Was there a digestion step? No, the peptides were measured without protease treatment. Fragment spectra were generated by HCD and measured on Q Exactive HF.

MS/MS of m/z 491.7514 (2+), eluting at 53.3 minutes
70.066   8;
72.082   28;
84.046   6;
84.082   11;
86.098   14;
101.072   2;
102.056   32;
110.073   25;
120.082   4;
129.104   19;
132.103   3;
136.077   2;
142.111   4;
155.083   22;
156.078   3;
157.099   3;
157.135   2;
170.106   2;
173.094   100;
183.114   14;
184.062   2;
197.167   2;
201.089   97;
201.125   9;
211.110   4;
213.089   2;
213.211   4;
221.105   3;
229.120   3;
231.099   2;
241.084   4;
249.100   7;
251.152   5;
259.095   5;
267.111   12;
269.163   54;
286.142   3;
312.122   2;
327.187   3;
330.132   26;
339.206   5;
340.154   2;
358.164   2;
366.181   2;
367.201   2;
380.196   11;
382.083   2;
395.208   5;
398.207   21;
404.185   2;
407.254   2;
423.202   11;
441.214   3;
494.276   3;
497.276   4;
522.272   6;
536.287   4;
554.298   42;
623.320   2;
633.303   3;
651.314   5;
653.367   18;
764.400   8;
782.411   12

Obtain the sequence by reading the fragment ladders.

The precursor appears at m/z 491.7514 with charge 2+; its neutral mass is 981.488 Da.

From a start of water plus a proton (19.018), the y ions read from the C-terminal end:
y1 132.103: +113.085 = L/I
y2 269.163: +137.060 = H
y3 398.207: +129.044 = E
y4 497.276: +99.069 = V
y5 554.298: +57.022 = G
y6 653.367: +99.069 = V
y7 782.411: +129.044 = E
Going from the last y ion to the whole peptide (MH+): 200.08 = a mass that would fit A + E

b ladder (N-terminus first), start = proton (1.007):
b2 201.089: +200.082 = a mass that would fit A + E, or C + P
b3 330.132: +129.043 = E

That gives <200.082>EVGVEHL; these steps do not settle the rest. L = Leu or Ile.

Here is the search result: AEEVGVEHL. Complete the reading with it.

- AE: calculated 200.080, observed 200.082
Whole peptide: calculated 981.477 Da, measured 981.488.

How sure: very high, 99%
Peak annotations: 132.10 -> y1, 269.16 -> y2, 398.21 -> y3, 497.28 -> y4, 554.30 -> y5, 653.37 -> y6, 327.19 -> y6++, 782.41 -> y7, 201.09 -> b2, 330.13 -> b3, 251.15 -> y2-H2O, 380.20 -> y3-H2O, 536.29 -> y5-H2O, 764.40 -> y7-H2O, 312.12 -> b3-H2O, 173.09 -> a2, 129.10 -> int. VG-CO, 157.10 -> int. VG, 201.13 -> int. EV-CO, 211.11 -> int. EV-H2O, 229.12 -> int. EV, 231.10 -> int. EE-CO, 241.08 -> int. EE-H2O, 249.10 -> int. EH-H2O, 259.10 -> int. EE, 267.11 -> int. EH, 286.14 -> int. EVG, 340.15 -> int. EEV-H2O, 358.16 -> int. EEV, 366.18 -> int. VEH, 423.20 -> int. GVEH, 72.08 -> Imm-V, 84.05 -> Imm-E-H2O, 86.10 -> Imm-L/I, 102.06 -> Imm-E, 110.07 -> Imm-H